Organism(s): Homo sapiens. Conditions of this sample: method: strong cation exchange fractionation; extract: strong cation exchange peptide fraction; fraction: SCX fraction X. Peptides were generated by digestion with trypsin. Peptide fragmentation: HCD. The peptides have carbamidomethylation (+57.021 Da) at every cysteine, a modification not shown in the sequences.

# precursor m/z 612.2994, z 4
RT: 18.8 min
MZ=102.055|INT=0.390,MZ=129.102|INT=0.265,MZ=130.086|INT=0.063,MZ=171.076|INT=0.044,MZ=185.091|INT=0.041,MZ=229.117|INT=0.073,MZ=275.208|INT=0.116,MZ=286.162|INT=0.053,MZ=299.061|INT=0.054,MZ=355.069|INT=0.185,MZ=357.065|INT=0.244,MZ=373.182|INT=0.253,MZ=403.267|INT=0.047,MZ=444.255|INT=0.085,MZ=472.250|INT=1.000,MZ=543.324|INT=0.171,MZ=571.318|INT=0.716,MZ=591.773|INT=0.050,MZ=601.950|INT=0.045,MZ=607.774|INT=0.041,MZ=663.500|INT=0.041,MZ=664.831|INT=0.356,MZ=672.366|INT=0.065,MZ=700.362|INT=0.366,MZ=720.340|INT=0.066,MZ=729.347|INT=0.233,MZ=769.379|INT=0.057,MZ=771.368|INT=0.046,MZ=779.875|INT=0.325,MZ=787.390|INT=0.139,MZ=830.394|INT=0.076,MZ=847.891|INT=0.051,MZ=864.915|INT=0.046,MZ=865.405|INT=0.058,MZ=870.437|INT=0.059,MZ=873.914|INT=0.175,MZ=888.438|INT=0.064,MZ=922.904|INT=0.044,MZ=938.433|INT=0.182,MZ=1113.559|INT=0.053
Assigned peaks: y2 +KK at 275.208, y3 +Q at 403.267, y7 at 870.437, y9 +DK at 1113.559, y11^2+ +SQ at 664.831, y12^2+ +E at 729.347, y13^2+ +T at 779.875, y14^2+ +T at 830.394, y15^2+ +S at 873.914, y16^2+ +E at 938.433, b3 +RSE at 373.182, b4 +V at 472.250, b5 +V at 571.318, b5^2+ at 286.162, b6 +E at 700.362, b7 +S at 787.390, b8 +T at 888.438, y1-18 at 129.102, y1-17 at 130.086, y12-18^2+ at 720.340, y13-17^2+ at 771.368, y15-18^2+ at 864.915, y15-17^2+ at 865.405, b7-18 at 769.379, a4 at 444.255, a5 at 543.324, a6 at 672.366, EV internal at 229.117, Imm-E at 102.055
Likeliest peptide: RSEVVESTTESQDKENSHQKK
Assignment confidence: 99%
Cleavages seen: 12 of 20
Protein match: Telomere-associated protein RIF1 (RIF1, Q5UIP0)
Taxon: Homo sapiens
Neutral mass: 2445.168 Da